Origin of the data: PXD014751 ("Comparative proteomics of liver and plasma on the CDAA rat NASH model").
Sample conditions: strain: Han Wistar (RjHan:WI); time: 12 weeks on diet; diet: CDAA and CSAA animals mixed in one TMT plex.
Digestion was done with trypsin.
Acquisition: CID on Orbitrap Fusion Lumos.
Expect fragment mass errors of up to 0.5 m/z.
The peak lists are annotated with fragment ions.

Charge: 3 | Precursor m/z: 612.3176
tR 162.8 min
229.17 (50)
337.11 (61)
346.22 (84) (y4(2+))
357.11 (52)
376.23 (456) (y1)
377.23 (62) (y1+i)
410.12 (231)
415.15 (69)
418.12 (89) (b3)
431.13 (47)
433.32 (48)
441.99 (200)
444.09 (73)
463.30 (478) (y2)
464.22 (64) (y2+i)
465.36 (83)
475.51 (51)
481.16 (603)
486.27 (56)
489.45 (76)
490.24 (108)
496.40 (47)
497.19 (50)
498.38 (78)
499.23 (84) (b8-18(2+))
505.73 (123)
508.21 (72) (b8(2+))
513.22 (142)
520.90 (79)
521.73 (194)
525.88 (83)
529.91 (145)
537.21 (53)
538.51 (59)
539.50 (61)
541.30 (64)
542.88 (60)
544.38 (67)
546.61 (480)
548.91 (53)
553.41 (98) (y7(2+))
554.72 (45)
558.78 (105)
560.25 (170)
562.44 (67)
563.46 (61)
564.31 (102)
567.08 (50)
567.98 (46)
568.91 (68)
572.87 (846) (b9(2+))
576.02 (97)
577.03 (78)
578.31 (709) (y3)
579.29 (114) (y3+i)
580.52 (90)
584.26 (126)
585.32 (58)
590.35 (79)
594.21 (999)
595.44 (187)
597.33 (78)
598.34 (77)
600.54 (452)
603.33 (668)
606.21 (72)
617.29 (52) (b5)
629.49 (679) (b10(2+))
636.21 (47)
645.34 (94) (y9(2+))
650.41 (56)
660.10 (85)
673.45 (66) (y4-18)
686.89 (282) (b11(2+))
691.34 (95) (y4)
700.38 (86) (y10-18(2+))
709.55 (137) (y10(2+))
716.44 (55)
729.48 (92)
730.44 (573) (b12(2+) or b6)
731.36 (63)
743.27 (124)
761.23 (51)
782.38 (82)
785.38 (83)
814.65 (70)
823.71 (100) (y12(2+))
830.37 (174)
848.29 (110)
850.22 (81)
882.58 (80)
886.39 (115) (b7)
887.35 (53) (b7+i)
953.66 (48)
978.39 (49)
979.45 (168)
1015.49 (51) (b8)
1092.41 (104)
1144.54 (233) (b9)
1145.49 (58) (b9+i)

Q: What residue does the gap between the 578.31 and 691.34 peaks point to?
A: Gap 113.03: leucine or isoleucine (L/I), residue mass 113.08.

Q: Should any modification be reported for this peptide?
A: Yes, record acetylation on the N-terminus, oxidation on M1 and a TMT 6/10/11-plex tag on K13.

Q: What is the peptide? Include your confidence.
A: [Acetyl]-M[Oxidation]EVQALREELDSK[TMT6plex]
Confidence: 99%
Other possibilities: nothing close

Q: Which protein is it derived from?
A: Vacuolar ATPase assembly protein VMA22 (Ccdc115, F7FFC1), residues 1 to 13.